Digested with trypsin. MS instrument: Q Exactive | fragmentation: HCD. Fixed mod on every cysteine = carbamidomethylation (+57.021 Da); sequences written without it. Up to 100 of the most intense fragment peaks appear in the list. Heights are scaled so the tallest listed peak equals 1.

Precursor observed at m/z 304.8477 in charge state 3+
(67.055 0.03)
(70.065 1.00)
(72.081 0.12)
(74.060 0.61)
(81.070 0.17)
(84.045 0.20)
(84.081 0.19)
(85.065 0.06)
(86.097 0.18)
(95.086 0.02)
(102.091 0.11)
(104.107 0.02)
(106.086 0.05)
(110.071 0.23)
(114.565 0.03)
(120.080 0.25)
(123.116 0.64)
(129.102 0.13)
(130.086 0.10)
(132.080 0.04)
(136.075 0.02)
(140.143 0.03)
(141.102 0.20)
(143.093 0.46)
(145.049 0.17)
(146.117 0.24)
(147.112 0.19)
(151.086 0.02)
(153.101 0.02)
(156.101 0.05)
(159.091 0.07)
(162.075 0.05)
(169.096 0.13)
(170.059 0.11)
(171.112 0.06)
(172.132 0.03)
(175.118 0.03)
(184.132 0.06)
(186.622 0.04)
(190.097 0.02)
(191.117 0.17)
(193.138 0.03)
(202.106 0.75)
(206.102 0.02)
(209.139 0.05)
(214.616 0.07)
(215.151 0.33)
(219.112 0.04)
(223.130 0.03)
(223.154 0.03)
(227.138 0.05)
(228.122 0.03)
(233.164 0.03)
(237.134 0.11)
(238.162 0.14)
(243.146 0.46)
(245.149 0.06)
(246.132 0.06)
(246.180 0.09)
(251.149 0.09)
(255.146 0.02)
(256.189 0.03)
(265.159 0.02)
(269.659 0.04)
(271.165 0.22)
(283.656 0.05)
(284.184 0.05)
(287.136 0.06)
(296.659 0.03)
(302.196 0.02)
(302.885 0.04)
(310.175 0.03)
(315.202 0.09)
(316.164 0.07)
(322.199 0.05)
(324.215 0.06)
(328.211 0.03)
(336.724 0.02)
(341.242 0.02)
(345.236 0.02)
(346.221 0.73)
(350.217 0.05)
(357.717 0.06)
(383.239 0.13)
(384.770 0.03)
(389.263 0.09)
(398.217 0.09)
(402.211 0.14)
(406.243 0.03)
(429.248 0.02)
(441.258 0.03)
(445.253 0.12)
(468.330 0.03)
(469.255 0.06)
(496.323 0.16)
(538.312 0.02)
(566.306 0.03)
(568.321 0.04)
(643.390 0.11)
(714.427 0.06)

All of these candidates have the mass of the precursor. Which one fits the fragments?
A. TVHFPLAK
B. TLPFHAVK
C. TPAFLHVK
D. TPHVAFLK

TPAFLHVK, labeled C.

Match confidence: 0.99
Fragment matches: 70.07 [immonium P]; 74.06 [y(1)++]; 120.08 [immonium F]; 110.07 [immonium H]; 271.17 [y(7)+++]; 84.08 [immonium K-NH3]; 147.11 [y(1)]; 86.10 [immonium L/I]; 496.32 [y(4)]; 129.10 [y(1)-H2O]; 383.24 [y(3)]; 72.08 [immonium V]; 643.39 [y(5)]; 130.09 [y(1)-NH3]; 398.22 [internal-FLH]; 246.18 [y(2)]; 316.16 [internal-PAF]; 469.26 [internal-AFLH]; 171.11 [a(2)]; 357.72 [y(6)++]; 714.43 [y(6)]; 350.22 [internal-LHV]; 322.20 [y(5)++]; 566.31 [internal-PAFLH]; 406.24 [y(7)++]; 429.25 [internal-PAFL]